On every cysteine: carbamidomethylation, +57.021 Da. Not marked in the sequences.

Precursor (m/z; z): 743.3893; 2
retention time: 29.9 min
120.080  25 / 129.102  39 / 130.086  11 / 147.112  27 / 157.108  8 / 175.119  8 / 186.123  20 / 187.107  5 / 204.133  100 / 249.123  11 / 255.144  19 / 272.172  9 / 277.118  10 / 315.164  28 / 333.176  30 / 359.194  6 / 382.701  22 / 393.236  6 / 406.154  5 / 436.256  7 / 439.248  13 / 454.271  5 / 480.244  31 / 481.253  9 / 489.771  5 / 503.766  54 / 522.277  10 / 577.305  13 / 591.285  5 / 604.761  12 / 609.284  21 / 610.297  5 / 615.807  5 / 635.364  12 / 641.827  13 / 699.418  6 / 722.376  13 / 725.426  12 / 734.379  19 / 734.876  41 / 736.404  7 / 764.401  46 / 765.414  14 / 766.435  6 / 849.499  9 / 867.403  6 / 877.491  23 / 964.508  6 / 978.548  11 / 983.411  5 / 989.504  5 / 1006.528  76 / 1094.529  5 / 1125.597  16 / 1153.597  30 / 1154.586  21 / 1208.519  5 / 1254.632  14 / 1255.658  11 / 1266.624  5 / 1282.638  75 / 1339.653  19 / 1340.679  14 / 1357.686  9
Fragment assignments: {"F immonium": 120.080, "y1-H2O": 129.102, "y1-NH3": 130.086, "y1": 147.112, "y2-H2O": 186.123, "y2-NH3": 187.107, "y2": 204.133, "int EF-CO": 249.123, "int EF": 277.118, "y3-H2O": 315.164, "y3": 333.176, "b6++": 382.701, "b3": 393.236, "b7++": 439.248, "y4": 480.244, "b8++": 503.766, "b4": 522.277, "b9++": 577.305, "y5-H2O": 591.285, "y5": 609.284, "y10++": 615.807, "b5": 635.364, "b10++": 641.827, "y6": 722.376, "p-H2O++": 734.379, "p-NH3++": 734.876, "a6": 736.404, "b6": 764.401, "b7": 877.491, "y8": 964.508, "b8-NH3": 989.504, "b8": 1006.528, "a9": 1125.597, "b9": 1153.597, "b10": 1282.638, "b11": 1339.653}
Top candidate: RVHELEIEFEGK, secure
Calculated monoisotopic mass: 1484.7623 Da
Precursor error: +1.1 ppm
Explained intensity: 78%
Backbone bonds with an ion: 10 of 11
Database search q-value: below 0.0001
Organism: Caenorhabditis elegans
Observed mass: 1484.764 Da

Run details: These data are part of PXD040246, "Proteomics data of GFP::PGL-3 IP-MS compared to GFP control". Sample species: Caenorhabditis elegans. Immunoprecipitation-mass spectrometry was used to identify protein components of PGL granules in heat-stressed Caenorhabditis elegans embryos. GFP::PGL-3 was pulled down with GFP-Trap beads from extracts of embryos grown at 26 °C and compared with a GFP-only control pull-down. The sample: material: embryos; treatment: heat stress (26 °C); extract: GFP-Trap immunoprecipitation. Cleaved with trypsin. MS instrument: Orbitrap Exploris 480 | fragmentation: HCD.